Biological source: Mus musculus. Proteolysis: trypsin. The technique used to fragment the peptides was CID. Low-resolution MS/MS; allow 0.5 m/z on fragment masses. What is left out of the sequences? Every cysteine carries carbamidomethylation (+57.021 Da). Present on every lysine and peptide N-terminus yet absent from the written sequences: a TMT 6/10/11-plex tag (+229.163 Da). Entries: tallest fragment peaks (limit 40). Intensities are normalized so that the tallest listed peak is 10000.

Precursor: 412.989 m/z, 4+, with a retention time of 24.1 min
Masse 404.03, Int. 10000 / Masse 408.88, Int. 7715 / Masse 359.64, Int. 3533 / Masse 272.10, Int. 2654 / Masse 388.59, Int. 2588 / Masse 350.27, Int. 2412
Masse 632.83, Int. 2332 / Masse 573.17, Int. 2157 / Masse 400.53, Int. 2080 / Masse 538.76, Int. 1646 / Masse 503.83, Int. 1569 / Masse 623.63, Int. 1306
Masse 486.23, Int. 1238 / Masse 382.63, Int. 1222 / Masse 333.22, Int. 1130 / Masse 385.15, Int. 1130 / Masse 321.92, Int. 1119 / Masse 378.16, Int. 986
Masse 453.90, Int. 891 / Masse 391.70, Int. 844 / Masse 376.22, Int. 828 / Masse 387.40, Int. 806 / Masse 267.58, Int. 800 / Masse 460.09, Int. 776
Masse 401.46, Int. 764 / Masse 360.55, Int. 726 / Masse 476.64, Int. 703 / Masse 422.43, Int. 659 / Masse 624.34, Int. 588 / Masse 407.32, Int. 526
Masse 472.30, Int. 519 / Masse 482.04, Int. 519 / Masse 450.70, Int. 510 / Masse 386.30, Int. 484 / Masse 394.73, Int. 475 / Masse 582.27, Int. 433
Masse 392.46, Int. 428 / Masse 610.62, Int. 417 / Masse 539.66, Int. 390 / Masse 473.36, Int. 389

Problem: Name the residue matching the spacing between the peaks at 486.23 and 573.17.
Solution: Delta = 86.94; match: serine (S) (residue mass 87.03).

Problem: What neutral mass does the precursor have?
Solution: That works out to 1647.927 Da: (m/z − 1.00728) × 4.

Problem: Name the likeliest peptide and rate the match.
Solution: RREEYISTLPR (0.98)

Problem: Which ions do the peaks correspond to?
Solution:
ion	m/z
y_2	272.10
y_3	385.15
y_4	486.23
y_5	573.17
b_6²⁺	538.76
b_6³⁺	359.64
b_7²⁺	582.27
b_8²⁺ or y_10²⁺	632.83

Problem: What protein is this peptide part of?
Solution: Rho GTPase-activating protein 5 (Arhgap5, P97393), residues 334 to 344.

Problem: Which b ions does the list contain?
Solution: b6 and b7.

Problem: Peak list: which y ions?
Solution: y2, y3, y4 and y5.

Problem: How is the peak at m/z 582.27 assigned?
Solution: That peak, m/z 582.27, is b_7²⁺: the first 7 residues (RREEYIS), charge 2+.